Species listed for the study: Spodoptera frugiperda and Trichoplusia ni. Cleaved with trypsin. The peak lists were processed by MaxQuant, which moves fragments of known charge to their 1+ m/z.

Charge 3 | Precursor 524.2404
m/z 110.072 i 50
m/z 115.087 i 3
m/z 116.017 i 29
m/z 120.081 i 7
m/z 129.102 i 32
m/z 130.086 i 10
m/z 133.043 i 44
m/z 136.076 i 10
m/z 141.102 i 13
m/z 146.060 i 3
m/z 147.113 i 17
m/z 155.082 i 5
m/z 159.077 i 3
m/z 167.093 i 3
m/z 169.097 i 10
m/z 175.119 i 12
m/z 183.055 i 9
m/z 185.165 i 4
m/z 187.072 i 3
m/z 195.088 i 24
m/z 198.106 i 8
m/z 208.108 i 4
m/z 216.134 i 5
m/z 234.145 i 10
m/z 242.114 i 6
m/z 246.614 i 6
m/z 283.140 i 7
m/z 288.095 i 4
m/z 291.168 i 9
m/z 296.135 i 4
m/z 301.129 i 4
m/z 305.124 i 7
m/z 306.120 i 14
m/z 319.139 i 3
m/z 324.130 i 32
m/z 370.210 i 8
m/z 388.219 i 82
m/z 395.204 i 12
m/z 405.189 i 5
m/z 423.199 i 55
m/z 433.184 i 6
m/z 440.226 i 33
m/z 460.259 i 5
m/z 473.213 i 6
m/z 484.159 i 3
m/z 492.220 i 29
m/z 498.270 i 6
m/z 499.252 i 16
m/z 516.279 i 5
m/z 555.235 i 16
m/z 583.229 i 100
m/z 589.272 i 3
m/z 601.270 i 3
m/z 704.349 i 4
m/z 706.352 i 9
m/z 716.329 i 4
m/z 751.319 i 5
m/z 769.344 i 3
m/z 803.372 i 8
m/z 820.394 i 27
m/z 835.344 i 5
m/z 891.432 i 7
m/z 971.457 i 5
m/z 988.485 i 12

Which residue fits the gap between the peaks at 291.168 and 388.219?
It works out to 97.051, which fits proline (P) (residue mass 97.053).

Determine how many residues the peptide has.
14 residues in total.

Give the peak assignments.
- 147.113: y1
- 234.145: y2
- 291.168: y3
- 388.219: y4
- 516.279: y5
- 706.352: y6
- 820.394: y7
- 891.432: y8
- 988.485: y9
- 195.088: b2
- 324.130: b3
- 423.199: b4
- 583.229: b5
- 751.319: b7
- 433.184: b8^2
- 129.102: y1-18
- 130.086: y1-17
- 216.134: y2-18
- 370.210: y4-18
- 498.270: y5-18
- 499.252: y5-17
- 803.372: y7-17
- 971.457: y9-17
- 306.120: b3-18
- 405.189: b4-18
- 167.093: a2
- 296.135: a3
- 395.204: a4
- 555.235: a5
- 141.102: internal-PA-28
- 155.082: internal-PG
- 159.077: internal-GE-28
- 169.097: internal-PA
- 187.072: internal-GE
- 242.114: internal-PGS
- 283.140: internal-PAN
- 305.124: internal-NW[Trp->Kynurenin]
- 319.139: internal-W[Trp->Kynurenin]Q
- 473.213: internal-PANW[Trp->Kynurenin]
- 601.270: internal-PANW[Trp->Kynurenin]Q
- 110.072: immonium H
- 133.043: immonium C(cam)

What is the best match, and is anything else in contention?
HGEVC[Carbamidomethyl]PANW[Trp->Kynurenin]QPGSK [strong, 90%]

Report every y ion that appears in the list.
y1, y2, y3, y4, y5, y6, y7, y8 and y9.

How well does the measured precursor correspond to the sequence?
The calculated m/z is 524.2404, so the error is 0.0 ppm.

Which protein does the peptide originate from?
thioredoxin-dependent peroxiredoxin (SFRICE_011143, A0A2H1VCM4, Spodoptera frugiperda), residues 323 to 336; the same sequence is also encoded elsewhere (other genes: 1).